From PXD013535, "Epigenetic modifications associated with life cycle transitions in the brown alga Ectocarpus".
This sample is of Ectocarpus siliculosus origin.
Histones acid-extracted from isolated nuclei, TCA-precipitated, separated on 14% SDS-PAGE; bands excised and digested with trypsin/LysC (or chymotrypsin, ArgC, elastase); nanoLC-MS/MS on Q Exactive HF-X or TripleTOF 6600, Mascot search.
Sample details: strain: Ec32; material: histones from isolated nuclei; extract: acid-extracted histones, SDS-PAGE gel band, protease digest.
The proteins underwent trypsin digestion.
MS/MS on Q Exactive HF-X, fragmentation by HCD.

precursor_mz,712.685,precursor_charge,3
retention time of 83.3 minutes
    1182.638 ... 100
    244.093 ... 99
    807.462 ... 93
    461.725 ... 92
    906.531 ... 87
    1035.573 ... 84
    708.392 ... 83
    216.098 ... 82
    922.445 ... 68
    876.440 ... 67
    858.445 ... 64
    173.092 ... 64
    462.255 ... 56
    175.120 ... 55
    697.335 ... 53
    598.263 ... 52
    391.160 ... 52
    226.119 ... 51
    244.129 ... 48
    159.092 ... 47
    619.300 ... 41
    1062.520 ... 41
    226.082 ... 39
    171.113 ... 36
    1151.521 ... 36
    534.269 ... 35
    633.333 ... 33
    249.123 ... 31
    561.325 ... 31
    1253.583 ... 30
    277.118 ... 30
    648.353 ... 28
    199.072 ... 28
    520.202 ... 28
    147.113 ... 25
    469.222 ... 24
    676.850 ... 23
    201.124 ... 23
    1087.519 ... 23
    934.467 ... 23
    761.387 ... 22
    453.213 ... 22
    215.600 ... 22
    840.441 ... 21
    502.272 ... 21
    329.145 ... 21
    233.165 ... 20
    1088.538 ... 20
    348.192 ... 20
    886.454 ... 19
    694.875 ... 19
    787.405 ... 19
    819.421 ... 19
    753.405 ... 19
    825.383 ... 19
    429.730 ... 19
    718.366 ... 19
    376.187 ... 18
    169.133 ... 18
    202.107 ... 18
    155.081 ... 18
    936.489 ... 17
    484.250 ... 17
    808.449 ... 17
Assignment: GIDGPVTFVVGGDPQVEFM[Oxidation]R
Certainty: 99%
Calculated monoisotopic mass: 2135.0357 Da; Explained intensity: 29%; Bond coverage: 10 of 19; Source protein: Large ribosomal subunit protein uL4m (Esi_0113_0023, D8LD33); Residues: 244-263; Species: Ectocarpus siliculosus; Neutral mass: 2135.033 Da; Order not fixed by the main ion series: G1-I2, D3-F8, G11-D13, F18-M19
Annotated peaks: b2 171.113; y1 175.120; VGGD internal 329.145; VTF internal 348.192; VEF internal 376.187; y7-CH4SO^2+ 429.730; y7-NH3^2+ 453.213; y7^2+ 461.725; y3 469.222; y4-CH4SO 534.269; y4 598.263; y5-CH4SO 633.333; y5 697.335; b8 787.405; y6 825.383; y7-CH4SO 858.445; b9 886.454; y7 922.445; y10-CH4SO 1087.519; y10 1151.521
Apparently also in the isolation window: NEFEVVFVSLDK (2+), giving y1 147.113; b2 244.093; b3 391.160; y4 462.255; b4 520.202; y5 561.325; y6 708.392; y7 807.462; y8 906.531; y9 1035.573; y10 1182.638